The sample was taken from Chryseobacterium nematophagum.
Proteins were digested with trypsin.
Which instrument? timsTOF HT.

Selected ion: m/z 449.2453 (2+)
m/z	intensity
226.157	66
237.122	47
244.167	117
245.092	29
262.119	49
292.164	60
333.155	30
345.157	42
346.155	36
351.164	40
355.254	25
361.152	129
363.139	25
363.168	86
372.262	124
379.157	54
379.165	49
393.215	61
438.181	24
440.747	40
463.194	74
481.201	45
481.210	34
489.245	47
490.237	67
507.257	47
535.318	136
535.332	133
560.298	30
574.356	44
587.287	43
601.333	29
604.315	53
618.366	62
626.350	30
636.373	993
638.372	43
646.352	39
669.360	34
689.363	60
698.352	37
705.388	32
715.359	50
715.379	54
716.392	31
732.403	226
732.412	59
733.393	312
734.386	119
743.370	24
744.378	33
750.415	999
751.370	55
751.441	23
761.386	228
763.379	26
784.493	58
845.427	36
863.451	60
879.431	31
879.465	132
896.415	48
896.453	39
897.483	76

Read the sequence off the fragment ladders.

Given a precursor m/z of 449.2453 and a charge of 2+, the neutral mass equals 896.476 Da.

We read the y series from the C-terminus, starting from water plus a proton (19.018):
y2 244.167: +225.149 = tentatively K + P, order unknown
y3 372.262: +128.095 = K
y4 535.318: +163.056 = Y
y5 636.373: +101.055 = T
y6 750.415: +114.042 = N
The last y ion falls 147.07 short of MH+, which corresponds to F

b ladder from the N-terminus, baseline proton = 1.007:
b2 262.119: +261.112 = tentatively F + N, order unknown
b3 363.168: +101.049 = T
b ion 751.370: +388.202 = a gap, not read here
From the final b ion to the whole peptide (MH+ minus water): 128.10 = K

Between the cleavages of b 751.370 and y 244.167, by the precursor mass: 97.05 = P

The peptide that matches is FNTYKPK, with a calculated mass of 896.476 Da.

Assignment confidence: 0.99
Matched peaks:
  750.42 y_6
  636.37 y_5
  733.39 y_6-NH3
  732.40 y_6-H2O
  535.32 y_4
  361.15 int. NTY-H2O
  372.26 y_3
  244.17 y_2
  363.17 b_3
  897.48 prec
  226.16 y_2-H2O
  618.37 y_5-H2O
  393.22 int. TYK
  292.16 int. YK
  751.37 b_6
  262.12 b_2
  379.17 int. NTY
  507.26 int. NTYK
  345.16 b_3-H2O
  245.09 b_2-NH3